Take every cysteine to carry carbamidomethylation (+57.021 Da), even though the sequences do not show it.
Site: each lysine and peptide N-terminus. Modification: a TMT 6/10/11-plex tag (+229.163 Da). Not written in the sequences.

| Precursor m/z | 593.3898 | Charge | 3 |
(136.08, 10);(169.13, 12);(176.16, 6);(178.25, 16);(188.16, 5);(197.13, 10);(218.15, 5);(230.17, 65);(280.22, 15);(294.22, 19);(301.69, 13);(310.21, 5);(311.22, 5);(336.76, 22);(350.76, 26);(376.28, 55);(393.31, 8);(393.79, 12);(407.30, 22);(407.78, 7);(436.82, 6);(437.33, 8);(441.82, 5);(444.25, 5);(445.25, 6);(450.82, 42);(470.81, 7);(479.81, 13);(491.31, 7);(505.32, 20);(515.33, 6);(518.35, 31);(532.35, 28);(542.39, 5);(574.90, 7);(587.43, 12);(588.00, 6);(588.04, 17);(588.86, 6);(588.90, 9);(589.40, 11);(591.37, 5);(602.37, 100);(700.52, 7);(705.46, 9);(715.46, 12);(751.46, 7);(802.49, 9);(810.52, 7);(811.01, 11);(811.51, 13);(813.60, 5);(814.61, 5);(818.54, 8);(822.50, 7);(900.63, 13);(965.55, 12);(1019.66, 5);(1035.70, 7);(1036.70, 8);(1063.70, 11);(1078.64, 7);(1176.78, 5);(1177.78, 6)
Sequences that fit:
1. KIISYLPEK: confident
Molecular formula: C76[13C]12H147N14[15N]3O20 | Calculated mass: 1777.1322 Da | Share of listed intensity explained: 61% | Bond coverage: 8 of 8 | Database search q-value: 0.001 | Source protein: ABC transporter related (Dhaf_2548, B8FV66) | Position in protein: 74-82 | Taxon: Desulfitobacterium hafniense | Neutral mass: 1777.148 Da | Residues the ladder does not order: none
Annotation: 136.08 immonium Y; 230.17 cleaved tag; 294.22 b1^2+; 301.69 y3^2+; 350.76 b2^2+; 376.28 y1; 407.30 b3^2+; 441.82 b4-H2O^2+; 450.82 b4^2+; 505.32 y2; 532.35 b5^2+; 587.43 b1; 588.90 b6^2+; 589.40 b6^2+ isotope; 602.37 y3; 700.52 b2; 715.46 y4; 813.60 b3; 814.61 b3 isotope; 900.63 b4; 965.55 y6; 1035.70 a5; 1036.70 a5 isotope; 1063.70 b5; 1078.64 y7; 1176.78 b6; 1177.78 b6 isotope

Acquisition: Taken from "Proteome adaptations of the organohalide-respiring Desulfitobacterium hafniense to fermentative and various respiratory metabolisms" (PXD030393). Derived from Desulfitobacterium hafniense DCB-2. Conditions of this sample: strain: DCB-2; material: cells; extract: OFF-Gel peptide fraction; fraction: 11. Protease for the digest: trypsin. Spectra were recorded on Orbitrap Fusion Lumos using HCD fragmentation.